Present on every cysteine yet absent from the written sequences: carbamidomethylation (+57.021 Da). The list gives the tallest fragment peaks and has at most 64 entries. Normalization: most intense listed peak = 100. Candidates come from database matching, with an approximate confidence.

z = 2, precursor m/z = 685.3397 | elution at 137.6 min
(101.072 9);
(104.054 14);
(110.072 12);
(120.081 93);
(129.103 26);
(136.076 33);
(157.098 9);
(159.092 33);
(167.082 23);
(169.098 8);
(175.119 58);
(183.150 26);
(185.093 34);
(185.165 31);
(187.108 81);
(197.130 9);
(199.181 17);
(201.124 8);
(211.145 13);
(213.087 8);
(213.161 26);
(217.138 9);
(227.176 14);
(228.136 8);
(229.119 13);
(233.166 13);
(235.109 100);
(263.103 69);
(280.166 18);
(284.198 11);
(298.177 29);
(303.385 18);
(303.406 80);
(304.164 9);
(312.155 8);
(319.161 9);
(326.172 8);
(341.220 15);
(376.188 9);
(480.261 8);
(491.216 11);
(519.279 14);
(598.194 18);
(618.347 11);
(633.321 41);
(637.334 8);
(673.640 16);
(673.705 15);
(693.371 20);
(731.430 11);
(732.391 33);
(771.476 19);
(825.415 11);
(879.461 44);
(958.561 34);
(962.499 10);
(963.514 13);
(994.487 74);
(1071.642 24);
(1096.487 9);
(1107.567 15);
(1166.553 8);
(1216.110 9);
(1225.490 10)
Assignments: 175.119 is y(1) +R, 304.164 is y(2) +E, 633.321 is y(5) +ETV, 732.391 is y(6) +V, 879.461 is y(7) +F, 994.487 is y(8) +D, 1107.567 is y(9) +I, 263.103 is b(2) +DF, 376.188 is b(3) +I, 491.216 is b(4) +D, 235.109 is a(2), 120.081 is immonium F
Call: DFIDFVETVER (99%)
Molecular formula: C62H92N14O21; Theoretical neutral mass: 1368.6561 Da; Precursor error: +6.3 ppm; Share of listed intensity explained: 37%; Bonds covered: 7 of 10; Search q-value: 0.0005; Stretches of unproven order: D1-F2, E7-V9

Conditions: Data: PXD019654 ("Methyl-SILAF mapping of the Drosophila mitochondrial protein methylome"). The sample derives from Drosophila melanogaster. Proteins were subjected to digestion with trypsin. Tandem mass spectra were obtained by HCD.